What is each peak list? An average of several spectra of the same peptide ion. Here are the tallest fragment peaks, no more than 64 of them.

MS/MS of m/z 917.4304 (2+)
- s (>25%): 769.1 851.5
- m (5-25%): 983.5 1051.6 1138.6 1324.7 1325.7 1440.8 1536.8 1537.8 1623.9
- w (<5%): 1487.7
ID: LPSPN[Deamidated]GESTVSC[Carbamidomethyl]QEISK
Probability correct: 0.90
Modifications: deamidation on N5 and carbamidomethylation on C12; Order not fixed by the main ion series: L1-P2, P4-N5, G6-E7, T9-V10, S11-E14, I15-K17
Peak assignments: y14++ (769.1), y7 (851.5), b10 (983.5), y9 (1051.6), y10 (1138.6), y12 (1324.7), y12 13C (1325.7), b14 (1487.7), y14 (1536.8), y14 13C (1537.8), y15 (1623.9)

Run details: The sample is from Zea mays. Tandem mass spectra were obtained by HCD. Fragment m/z values are accurate only to about 0.5.